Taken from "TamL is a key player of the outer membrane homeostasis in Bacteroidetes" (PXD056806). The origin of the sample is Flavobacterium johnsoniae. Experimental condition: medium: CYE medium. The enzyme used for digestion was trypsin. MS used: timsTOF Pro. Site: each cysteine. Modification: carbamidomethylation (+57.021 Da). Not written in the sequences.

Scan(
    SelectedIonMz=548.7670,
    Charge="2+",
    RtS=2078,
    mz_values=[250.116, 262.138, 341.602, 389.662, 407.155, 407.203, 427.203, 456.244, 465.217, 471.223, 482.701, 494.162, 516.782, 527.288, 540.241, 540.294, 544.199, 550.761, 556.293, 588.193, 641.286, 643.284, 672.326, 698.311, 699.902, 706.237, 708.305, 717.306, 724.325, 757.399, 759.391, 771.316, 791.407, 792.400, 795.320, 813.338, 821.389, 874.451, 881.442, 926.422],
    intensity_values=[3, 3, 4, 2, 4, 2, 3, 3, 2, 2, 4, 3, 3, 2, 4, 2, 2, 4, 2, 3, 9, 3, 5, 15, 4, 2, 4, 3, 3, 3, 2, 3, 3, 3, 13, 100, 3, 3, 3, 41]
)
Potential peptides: {"GILN(+0.98)GTDYSR": "99%"}
Formula: C46H73N13O18
Precursor error: -0.2 ppm
Share of listed intensity explained: 68%
Bond coverage: 6 of 9
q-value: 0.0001
Order taken from the database: G1-I2, Y8-R10
Peak identities:
m/z 407.203: y3-H2O
m/z 456.244: b5
m/z 540.241: y4
m/z 641.286: y5
m/z 672.326: b7
m/z 698.311: y6
m/z 795.320: y7-H2O
m/z 813.338: y7
m/z 926.422: y8